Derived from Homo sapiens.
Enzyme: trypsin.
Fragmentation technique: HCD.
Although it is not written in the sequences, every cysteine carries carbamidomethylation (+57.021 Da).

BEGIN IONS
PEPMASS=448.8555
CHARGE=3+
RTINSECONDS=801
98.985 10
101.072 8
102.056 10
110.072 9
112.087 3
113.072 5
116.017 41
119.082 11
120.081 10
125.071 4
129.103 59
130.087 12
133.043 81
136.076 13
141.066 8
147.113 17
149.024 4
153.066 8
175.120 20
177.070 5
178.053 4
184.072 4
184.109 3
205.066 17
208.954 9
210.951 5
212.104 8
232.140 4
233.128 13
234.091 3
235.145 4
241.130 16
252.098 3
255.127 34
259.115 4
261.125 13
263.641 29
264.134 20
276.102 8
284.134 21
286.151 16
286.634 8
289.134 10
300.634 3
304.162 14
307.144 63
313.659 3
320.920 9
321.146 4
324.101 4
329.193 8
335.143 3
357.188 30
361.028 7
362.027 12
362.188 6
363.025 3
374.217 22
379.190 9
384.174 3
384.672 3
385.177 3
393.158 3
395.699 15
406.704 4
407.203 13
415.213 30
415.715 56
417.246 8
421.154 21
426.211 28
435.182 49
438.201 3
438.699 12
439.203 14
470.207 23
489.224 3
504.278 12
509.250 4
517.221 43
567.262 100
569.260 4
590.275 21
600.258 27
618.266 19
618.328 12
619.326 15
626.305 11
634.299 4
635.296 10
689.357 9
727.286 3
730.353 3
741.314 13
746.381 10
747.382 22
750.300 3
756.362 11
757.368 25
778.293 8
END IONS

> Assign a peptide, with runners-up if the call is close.
1) REACTCPYCK, 0.99

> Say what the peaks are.
- 102.056: imm. E
- 112.087: imm. R-NH3
- 129.103: y1-H2O
- 130.087: y1-NH3
- 133.043: imm. C(cam)
- 136.076: imm. Y
- 147.113: y1
- 259.115: b4++
- 284.134: y4++
- 286.151: b2
- 289.134: y2-H2O
- 300.634: b5-H2O++
- 307.144: y2
- 329.193: a3
- 357.188: b3
- 421.154: internal CPY
- 470.207: y3
- 489.224: a4
- 517.221: b4
- 567.262: y4
- 590.275: a5
- 600.258: b5-H2O
- 618.266: b5
- 727.286: y5
- 750.300: a6
- 778.293: b6